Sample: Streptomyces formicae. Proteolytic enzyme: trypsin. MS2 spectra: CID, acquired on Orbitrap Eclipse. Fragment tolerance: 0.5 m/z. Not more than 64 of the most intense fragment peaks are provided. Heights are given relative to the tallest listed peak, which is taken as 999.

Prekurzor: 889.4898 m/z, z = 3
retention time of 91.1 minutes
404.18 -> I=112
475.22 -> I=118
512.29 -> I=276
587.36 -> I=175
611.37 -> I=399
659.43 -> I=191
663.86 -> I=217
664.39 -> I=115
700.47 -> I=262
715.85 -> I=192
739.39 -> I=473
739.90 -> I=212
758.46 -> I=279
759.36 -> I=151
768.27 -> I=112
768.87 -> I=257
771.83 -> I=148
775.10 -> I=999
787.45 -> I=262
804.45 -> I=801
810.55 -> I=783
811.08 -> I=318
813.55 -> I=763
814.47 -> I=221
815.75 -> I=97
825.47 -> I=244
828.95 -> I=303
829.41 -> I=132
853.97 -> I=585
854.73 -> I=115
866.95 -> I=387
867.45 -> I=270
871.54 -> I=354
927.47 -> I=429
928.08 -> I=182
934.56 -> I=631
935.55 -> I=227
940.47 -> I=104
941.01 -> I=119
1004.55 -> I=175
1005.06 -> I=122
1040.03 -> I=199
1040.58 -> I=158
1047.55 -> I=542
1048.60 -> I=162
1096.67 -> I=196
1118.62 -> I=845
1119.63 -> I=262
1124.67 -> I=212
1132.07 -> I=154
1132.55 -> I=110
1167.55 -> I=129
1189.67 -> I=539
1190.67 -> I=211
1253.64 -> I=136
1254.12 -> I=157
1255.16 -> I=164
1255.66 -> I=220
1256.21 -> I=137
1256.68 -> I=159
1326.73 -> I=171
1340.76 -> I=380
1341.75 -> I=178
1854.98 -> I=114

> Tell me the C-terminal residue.
R = arginine.

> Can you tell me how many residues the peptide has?
Residues: 23.

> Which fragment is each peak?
{"y4": 404.18, "y5": 475.22, "b3": 587.36, "y7": 659.43, "y13^2": 663.86, "b4": 700.47, "b11^2": 739.39, "y15^2": 771.83, "b12^2": 775.10, "y8": 787.45, "b13^2": 810.55, "b5": 813.55, "b5 M+1": 814.47, "y16^2": 829.41, "b14^2": 866.95, "y18^2": 927.47, "y9": 934.56, "y9 M+1": 935.55, "b15^2": 941.01, "b16^2": 1004.55, "b17^2": 1040.03, "y10": 1047.55, "y10 M+1": 1048.60, "b18^2 or a8": 1096.67, "y11": 1118.62, "y11 M+1": 1119.63, "b8": 1124.67, "b19^2": 1132.07, "b20^2": 1167.55, "y12": 1189.67, "y12 M+1": 1190.67, "y13": 1326.73, "b10": 1340.76, "b10 M+1": 1341.75}

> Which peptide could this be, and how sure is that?
[TMTpro]-PGQIIPVDSEHAALFQALAAGTR (0.99)

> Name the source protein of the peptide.
1-deoxy-D-xylulose 5-phosphate reductoisomerase (dxr, A0A291QH61), residues 194 to 216.

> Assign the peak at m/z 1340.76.
You are looking at b10 at m/z 1340.76, which corresponds to the first 10 residues (PGQIIPVDSE), charge 1+.

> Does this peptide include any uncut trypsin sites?
Missed sites: 0.